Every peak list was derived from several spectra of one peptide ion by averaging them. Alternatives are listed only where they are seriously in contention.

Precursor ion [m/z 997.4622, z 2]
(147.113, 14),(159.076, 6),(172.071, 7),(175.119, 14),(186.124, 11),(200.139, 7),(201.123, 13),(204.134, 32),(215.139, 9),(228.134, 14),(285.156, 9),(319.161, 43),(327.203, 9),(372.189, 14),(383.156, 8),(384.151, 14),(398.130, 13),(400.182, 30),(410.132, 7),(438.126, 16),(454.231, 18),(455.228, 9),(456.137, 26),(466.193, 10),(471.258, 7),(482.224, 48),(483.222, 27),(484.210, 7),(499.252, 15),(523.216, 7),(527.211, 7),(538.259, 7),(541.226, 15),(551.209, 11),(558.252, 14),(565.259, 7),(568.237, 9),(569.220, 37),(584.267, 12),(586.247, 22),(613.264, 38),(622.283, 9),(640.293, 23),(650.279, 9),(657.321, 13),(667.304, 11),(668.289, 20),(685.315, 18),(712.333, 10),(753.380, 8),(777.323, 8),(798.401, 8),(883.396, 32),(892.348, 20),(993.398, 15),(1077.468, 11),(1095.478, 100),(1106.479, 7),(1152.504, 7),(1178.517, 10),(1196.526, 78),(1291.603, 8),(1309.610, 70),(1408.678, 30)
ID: GEN(+0.98)GNLVITPDGNVMYN(+0.98)GK
Chance of being right: 95%
Mods: deamidation on N3 and deamidation on N17
Protein match: Uncharacterized protein YggN (yggN, P0ADS9)
Residues: 43-61
Order not shown by the fragments: G1-L6, P10-D11, G12-N13
Annotation:
- 147.113: y1 +K
- 204.134: y2 +G
- 319.161: y3 +N(+0.98)
- 482.224: y4 +Y
- 613.264: y5 +M
- 712.333: y6 +V
- 883.396: y8 +GN
- 1095.478: y10 +PD
- 1196.526: y11 +T
- 1309.610: y12 +I
- 1408.678: y13 +V
- 586.247: b6
- 685.315: b7 +V
- 798.401: b8 +I
- 186.124: y2-H2O
- 1077.468: y10-H2O
- 1178.517: y11-H2O
- 1291.603: y12-H2O
- 456.137: b5-NH3
- 568.237: b6-H2O
- 569.220: b6-NH3
- 667.304: b7-H2O
- 668.289: b7-NH3
- 159.076: a2
- 558.252: a6
- 657.321: a7
- 172.071: internal GN
- 200.139: internal NL-CO
- 215.139: internal IT
- 228.134: internal NL
- 285.156: internal GNL
- 327.203: internal NLV
- 384.151: internal PDGN
- 400.182: internal N(+0.98)GNL
- 410.132: internal MYN(+0.98)
- 483.222: internal PDGNV

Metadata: Organism of origin: Escherichia coli. Ions fragmented via HCD.